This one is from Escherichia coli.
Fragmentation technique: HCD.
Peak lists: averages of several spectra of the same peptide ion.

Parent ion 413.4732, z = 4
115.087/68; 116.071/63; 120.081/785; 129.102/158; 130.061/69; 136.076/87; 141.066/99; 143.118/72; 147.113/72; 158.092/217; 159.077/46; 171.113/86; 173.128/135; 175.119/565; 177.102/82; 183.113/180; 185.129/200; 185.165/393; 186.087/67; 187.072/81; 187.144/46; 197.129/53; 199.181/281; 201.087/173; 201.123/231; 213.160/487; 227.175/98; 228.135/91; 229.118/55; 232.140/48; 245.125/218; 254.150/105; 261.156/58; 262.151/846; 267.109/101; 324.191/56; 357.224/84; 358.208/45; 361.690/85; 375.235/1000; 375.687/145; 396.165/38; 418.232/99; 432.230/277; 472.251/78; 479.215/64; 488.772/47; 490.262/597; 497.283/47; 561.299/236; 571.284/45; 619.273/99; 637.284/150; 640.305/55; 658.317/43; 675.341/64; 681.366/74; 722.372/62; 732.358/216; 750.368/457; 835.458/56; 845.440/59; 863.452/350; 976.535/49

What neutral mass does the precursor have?
Using (m/z − 1.00728) × 4, the mass is 1649.864 Da.

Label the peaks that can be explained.
175.119 [y1], 262.151 [y2], 375.235 [y3], 490.262 [y4], 561.299 [y5], 675.341 [y6], 479.215 [b4], 637.284 [b6], 750.368 [b7], 375.687 [b7^2+], 863.452 [b8], 432.230 [b8^2+], 976.535 [b9], 488.772 [b9^2+], 158.092 [y1-17], 245.125 [y2-17], 357.224 [y3-18], 358.208 [y3-17], 472.251 [y4-18], 658.317 [y6-17], 619.273 [b6-18], 732.358 [b7-18], 845.440 [b8-18], 177.102 [a2], 722.372 [a7], 835.458 [a8], 141.066 [GT-18 internal], 159.077 [GT internal], 173.128 [LS-28 internal], 183.113 [LS-18 internal], 186.087 [NA internal], 187.072 [AD internal], 199.181 [LL-28 internal], 201.123 [LS internal], 227.175 [LL internal], 228.135 [LN internal], 229.118 [DL internal], 120.081 [immonium F]

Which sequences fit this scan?
GFHHGTLLLNADLSR
Estimated confidence: 99%